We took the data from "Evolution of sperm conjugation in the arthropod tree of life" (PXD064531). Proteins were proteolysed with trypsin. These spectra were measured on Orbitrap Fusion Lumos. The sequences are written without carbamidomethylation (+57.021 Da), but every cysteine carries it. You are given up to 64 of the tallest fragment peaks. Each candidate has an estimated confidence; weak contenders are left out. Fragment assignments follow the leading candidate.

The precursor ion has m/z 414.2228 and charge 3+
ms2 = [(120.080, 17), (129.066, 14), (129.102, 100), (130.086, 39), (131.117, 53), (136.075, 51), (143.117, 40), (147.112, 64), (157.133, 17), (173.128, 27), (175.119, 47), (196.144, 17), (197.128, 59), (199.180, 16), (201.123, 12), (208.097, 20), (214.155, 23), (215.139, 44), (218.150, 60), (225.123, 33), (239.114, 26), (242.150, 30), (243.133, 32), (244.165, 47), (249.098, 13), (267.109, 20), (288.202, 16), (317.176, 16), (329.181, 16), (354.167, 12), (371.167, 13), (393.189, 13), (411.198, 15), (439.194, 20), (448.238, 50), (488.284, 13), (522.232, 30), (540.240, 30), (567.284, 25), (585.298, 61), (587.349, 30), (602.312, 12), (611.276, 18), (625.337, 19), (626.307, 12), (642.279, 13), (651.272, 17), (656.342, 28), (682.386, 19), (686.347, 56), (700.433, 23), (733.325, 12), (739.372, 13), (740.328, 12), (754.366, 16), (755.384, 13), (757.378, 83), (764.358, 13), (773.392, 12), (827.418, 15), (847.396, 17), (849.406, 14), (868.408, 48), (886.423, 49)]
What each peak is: 147.11 y1, 218.15 y2, 448.24 y4, 585.30 y5, 686.35 y6, 757.38 y7, 886.42 y8, 242.15 b2, 129.10 y1-H2O, 130.09 y1-NH3, 201.12 y2-NH3, 329.18 y3-H2O, 567.28 y5-H2O, 739.37 y7-H2O, 868.41 y8-H2O, 225.12 b2-NH3, 214.16 a2, 411.20 int(ATHT), 439.19 int(EATH)
Match: LQLEATHTEAK, probability 0.99
Modified residues: none; Molecular formula: C53H89N15O19; Monoisotopic mass: 1239.6459 Da; Neutral mass: 1239.647 Da; Residues whose order the peaks leave open: L1-Q2, T8-E9